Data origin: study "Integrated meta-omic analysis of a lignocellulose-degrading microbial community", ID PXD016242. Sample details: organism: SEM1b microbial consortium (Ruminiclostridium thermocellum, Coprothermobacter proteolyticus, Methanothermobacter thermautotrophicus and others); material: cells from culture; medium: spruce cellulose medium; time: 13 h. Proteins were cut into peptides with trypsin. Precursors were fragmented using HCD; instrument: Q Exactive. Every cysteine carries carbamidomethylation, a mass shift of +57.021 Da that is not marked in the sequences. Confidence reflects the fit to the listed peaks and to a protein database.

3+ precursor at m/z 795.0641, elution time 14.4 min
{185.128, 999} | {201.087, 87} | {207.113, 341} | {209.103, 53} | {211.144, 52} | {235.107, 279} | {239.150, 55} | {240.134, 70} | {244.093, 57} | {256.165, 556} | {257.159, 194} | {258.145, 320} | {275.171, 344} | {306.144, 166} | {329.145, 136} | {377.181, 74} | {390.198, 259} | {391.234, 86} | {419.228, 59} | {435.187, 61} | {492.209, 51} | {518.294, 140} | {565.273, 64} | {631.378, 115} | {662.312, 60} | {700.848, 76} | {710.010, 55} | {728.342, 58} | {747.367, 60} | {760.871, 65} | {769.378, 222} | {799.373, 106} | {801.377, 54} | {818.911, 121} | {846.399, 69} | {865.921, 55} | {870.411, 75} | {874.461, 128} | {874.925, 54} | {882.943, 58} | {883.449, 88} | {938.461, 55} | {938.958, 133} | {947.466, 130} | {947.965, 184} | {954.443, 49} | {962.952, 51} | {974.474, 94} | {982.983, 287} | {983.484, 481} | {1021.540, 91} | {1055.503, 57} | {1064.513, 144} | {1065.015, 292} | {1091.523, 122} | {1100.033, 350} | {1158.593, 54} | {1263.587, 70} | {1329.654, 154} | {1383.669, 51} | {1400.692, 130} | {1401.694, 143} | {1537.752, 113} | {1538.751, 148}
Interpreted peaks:
185.13 b(2)
201.09 int. AE
207.11 int. AY-CO
209.10 int. HA
235.11 int. AY
244.09 int. NE
256.17 b(3)
257.16 y(2)-H2O
258.15 y(2)-NH3
275.17 y(2)
306.14 int. AYA
329.15 int. AEQ
390.20 y(3)
391.23 a(4)
419.23 b(4)
435.19 int. AYAE
492.21 int. YAEQ
518.29 y(4)
631.38 y(5)
700.85 y(12)++
710.01 y(18)+++
747.37 b(7)
760.87 y(13)-NH3++
769.38 y(13)++
818.91 y(14)++
874.46 y(7)
882.94 y(15)++
883.45 y(15)++ 13C
938.46 y(16)-H2O++
938.96 y(16)-NH3++
947.47 y(16)++
947.97 y(16)++ 13C
974.47 y(17)-NH3++
982.98 y(17)++
983.48 y(17)++ 13C
1021.54 y(8)
1055.50 y(18)-H2O++
1064.51 y(18)++
1065.02 y(18)++ 13C
1091.52 y(19)-NH3++
1100.03 y(19)++
1158.59 y(9)
1329.65 y(11)
1383.67 y(12)-NH3
1400.69 y(12)
1401.69 y(12) 13C
1537.75 y(13)
1538.75 y(13) 13C
Matches:
#1 AIAYAEQVHAGNHFNELKDQK (prob. 0.99)
Molecular formula: C105H159N31O33
Backbone bonds with an ion: 16 of 20
From protein: Rubrerythrin (Cthe_1771, A3DGB3)
Protein positions: 47-67
Measured neutral mass: 2382.170 Da